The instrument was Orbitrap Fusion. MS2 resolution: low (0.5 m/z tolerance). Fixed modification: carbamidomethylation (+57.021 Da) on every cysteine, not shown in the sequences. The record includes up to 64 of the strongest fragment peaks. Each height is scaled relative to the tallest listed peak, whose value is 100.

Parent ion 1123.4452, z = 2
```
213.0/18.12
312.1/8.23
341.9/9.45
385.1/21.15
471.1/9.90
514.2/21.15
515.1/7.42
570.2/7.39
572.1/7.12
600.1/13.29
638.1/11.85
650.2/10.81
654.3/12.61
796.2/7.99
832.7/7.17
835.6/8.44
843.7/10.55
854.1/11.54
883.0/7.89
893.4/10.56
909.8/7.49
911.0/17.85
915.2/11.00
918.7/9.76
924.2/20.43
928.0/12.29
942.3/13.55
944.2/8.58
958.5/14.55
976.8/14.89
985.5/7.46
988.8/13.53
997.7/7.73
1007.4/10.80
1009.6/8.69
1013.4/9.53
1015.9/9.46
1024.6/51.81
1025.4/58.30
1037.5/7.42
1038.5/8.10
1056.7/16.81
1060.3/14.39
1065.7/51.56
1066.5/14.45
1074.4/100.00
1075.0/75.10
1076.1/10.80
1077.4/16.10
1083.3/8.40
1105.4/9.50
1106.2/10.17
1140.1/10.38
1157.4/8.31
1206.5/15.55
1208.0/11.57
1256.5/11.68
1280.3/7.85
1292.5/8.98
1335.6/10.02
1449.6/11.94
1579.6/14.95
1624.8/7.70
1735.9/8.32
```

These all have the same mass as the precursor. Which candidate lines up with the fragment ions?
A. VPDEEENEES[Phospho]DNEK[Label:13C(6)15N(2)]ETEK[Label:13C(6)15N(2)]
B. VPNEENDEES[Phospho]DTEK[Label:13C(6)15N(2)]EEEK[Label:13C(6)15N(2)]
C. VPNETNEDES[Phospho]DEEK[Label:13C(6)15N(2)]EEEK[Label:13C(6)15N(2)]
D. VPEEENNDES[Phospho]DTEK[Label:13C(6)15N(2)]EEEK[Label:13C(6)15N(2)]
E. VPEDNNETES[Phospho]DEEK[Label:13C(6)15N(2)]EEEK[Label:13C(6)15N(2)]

A, i.e. VPDEEENEES[Phospho]DNEK[Label:13C(6)15N(2)]ETEK[Label:13C(6)15N(2)].

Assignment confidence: confident, 99%
Explained peaks: precursor-H3PO4++ 1074.4; y16++ 1025.4; y3 385.1; y4 514.2; b8-H2O 924.2; y9-H3PO4 1077.4; y10-H3PO4 1206.5; b13-NH3 1579.6; b8 942.3; y12-H3PO4 1449.6; y5 650.2; y7 893.4; y11-H3PO4 1335.6; y9-H2O 1157.4; b3 312.1; b7-NH3 796.2; b17-H3PO4++ 997.7; y4 isotope 515.1; b17-H2O++ 1037.5; b5 570.2